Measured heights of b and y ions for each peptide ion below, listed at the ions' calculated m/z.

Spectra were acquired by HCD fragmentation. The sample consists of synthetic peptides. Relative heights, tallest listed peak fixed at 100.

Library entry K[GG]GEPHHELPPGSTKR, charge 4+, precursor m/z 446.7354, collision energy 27
175.12:6[y1] 202.63:3[y3(2+)] 246.15:5[y4(2+)] 303.21:5[y2] 323.19:10[y6(2+)] 332.16:3[b5(2+)] 348.17:3[b8(3+)] 371.71:100[y7(2+)] 374.54:50[y10(3+)] 380.52:3[b9(3+)]
400.69:6[b6(2+)] 404.26:8[y3] 412.88:2[b10(3+)] 420.23:3[y11(3+)] 429.21:23[b3] 452.58:52[y12(3+)] 465.21:28[b7(2+)] 491.29:17[y4] 492.78:7[y9(2+)] 514.60:12[y14(3+)]
521.76:88[b8(2+)] 548.32:46[y5] 561.31:17[y10(2+)] 570.28:11[b9(2+)] 618.81:3[b10(2+)] 645.37:71[y6] 647.32:4[b11(2+)] 663.32:18[b5] 678.36:5[y12(2+)] 690.84:3[b12(2+)]
742.42:26[y7] 771.39:5[y14(2+)] 800.38:9[b6] 855.50:4[y8] 1042.51:3[b8]

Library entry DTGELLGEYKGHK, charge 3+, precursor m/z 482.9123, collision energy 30
147.11:16[y1] 217.08:31[b2] 284.17:4[y2] 316.68:8[y5(2+)] 341.19:12[y3] 403.15:5[b4] 409.71:24[y7(2+)] 466.25:44[y8(2+)] 469.29:7[y4] 522.80:45[y9(2+)]
587.32:15[y10(2+)] 615.83:100[y11(2+)] 632.35:17[y5] 666.35:4[y12(2+)] 761.39:10[y6] 818.42:92[y7] 931.50:31[y8] 1044.58:6[y9]

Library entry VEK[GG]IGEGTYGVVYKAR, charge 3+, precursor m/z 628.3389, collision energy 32
175.12:22[y1] 229.12:22[b2] 246.16:11[y2] 269.16:5[y4(2+)] 318.70:12[y5(2+)] 368.23:6[y6(2+)] 374.25:21[y3] 396.74:12[y7(2+)] 471.26:36[b3] 478.27:14[y8(2+)]
528.80:3[y9(2+)] 537.31:72[y4] 557.31:20[y10(2+)] 584.34:10[b4] 621.83:8[y11(2+)] 636.38:97[y5] 650.34:61[y12(2+)] 706.88:36[y13(2+)] 735.45:25[y6] 770.40:13[b6]
792.47:100[y7] 827.43:5[b7] 827.95:19[y14(2+)] 892.47:7[y15(2+)] 928.47:7[b8] 955.54:48[y8] 1056.58:10[y9] 1113.61:22[y10] 1148.56:6[b10] 1299.67:27[y12]
1412.75:5[y13]

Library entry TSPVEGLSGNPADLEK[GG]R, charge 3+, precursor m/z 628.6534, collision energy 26
175.12:6[y1] 189.09:28[b2] 286.14:3[b3] 330.20:3[y4(2+)] 385.21:6[b4] 387.71:3[y5(2+)] 417.26:12[y2] 471.75:88[y7(2+)] 514.25:6[b5] 528.78:5[y8(2+)]
546.30:23[y3] 557.29:6[y9(2+)] 571.27:2[b6] 600.80:15[y10(2+)] 657.34:9[y11(2+)] 659.38:25[y4] 684.36:6[b7] 685.85:26[y12(2+)] 750.38:43[y13(2+)] 771.39:2[b8]
774.41:78[y5] 799.91:12[y14(2+)] 828.41:2[b9] 845.45:15[y6] 848.44:100[y15(2+)] 891.95:2[y16(2+)] 942.50:48[y7] 1056.54:3[y8] 1113.56:6[y9] 1200.60:6[y10]

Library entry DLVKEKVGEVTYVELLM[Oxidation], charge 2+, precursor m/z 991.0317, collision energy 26
166.05:45[y1] 229.12:26[b2] 279.14:68[y2] 328.19:22[b3] 392.22:30[y3] 521.26:26[y4] 585.32:13[b5] 620.33:14[y5] 681.37:14[b12(2+)] 713.42:14[b6]
730.90:13[b13(2+)] 783.40:8[y6] 795.42:76[b14(2+)] 812.49:23[b7] 827.44:11[y14(2+)] 851.97:100[b15(2+)] 869.51:4[b8] 876.98:7[y15(2+)] 884.44:5[y7] 908.51:65[b16(2+)]
933.52:10[y16(2+)] 983.51:5[y8] 998.55:11[b9] 1097.62:18[b10] 1198.67:13[b11] 1361.73:9[b12] 1460.80:12[b13] 1589.84:5[b14]

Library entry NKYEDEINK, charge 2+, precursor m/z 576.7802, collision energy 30
147.11:29[y1] 243.15:4[b2] 261.16:64[y2] 374.24:19[y3] 406.21:25[b3] 503.28:20[y4] 519.76:66[y8(2+)] 535.25:18[b4] 618.31:30[y5] 650.28:12[b5]
747.35:100[y6] 779.32:25[b6] 892.40:32[b7] 910.42:63[y7] 1006.45:12[b8] 1038.51:12[y8]

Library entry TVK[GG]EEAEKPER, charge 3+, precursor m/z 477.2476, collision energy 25
175.12:3[y1] 201.12:11[b2] 265.16:1[y4(2+)] 365.20:5[y6(2+)] 401.21:9[y3] 429.72:3[y7(2+)] 443.26:3[b3] 494.24:11[y8(2+)] 529.31:2[y4] 615.31:100[y9(2+)]
628.31:1[b10(2+)] 658.35:6[y5] 664.84:7[y10(2+)] 858.43:1[y7] 901.43:2[b7]

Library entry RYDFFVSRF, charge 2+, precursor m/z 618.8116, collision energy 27
166.09:21[y1] 320.17:7[b2] 409.22:4[y3] 414.71:2[b6(2+)] 435.20:100[b3] 508.29:4[y4] 536.27:68[b8(2+)] 582.27:11[b4] 655.36:17[y5] 729.34:23[b5]
802.42:89[y6] 828.40:33[b6] 915.44:11[b7] 917.45:16[y7] 1080.51:22[y8]

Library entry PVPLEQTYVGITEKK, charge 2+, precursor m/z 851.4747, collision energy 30
147.11:1[y1] 197.13:7[b2] 275.21:3[y2] 505.30:4[y4] 648.35:4[y11(2+)] 675.40:7[y6] 704.89:4[y12(2+)] 753.41:100[y13(2+)] 774.47:5[y7] 802.95:5[y14(2+)]
937.54:7[y8] 1038.58:7[y9] 1166.64:7[y10] 1295.68:9[y11] 1408.77:3[y12] 1505.82:11[y13]

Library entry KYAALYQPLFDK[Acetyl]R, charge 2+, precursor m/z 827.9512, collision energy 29
175.12:5[y1] 292.17:7[b2] 345.22:55[y2] 363.20:6[b3] 434.24:14[b4] 460.25:6[y3] 547.32:27[b5] 607.32:6[y4] 710.39:17[b6] 720.40:2[y5]
740.90:1[b12(2+)] 817.46:100[y6] 838.45:24[b7] 945.52:34[y7] 1048.58:2[b9] 1108.58:74[y8] 1195.65:3[b10] 1221.66:30[y9] 1292.70:24[y10] 1310.68:12[b11]
1363.74:31[y11] 1526.80:16[y12]

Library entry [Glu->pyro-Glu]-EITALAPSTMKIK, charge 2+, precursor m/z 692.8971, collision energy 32
147.11:5[y1] 225.12:3[b2] 260.20:4[y2] 326.17:50[b3] 388.29:7[y3] 397.21:100[b4] 402.74:12[y7(2+)] 438.25:5[y8(2+)] 494.80:2[y9(2+)] 510.29:26[b5]
519.33:3[y4] 530.32:2[y10(2+)] 580.84:2[y11(2+)] 581.33:6[b6] 620.38:3[y5] 707.41:5[y6] 804.46:74[y7] 875.50:40[y8] 988.59:11[y9] 1059.62:3[y10]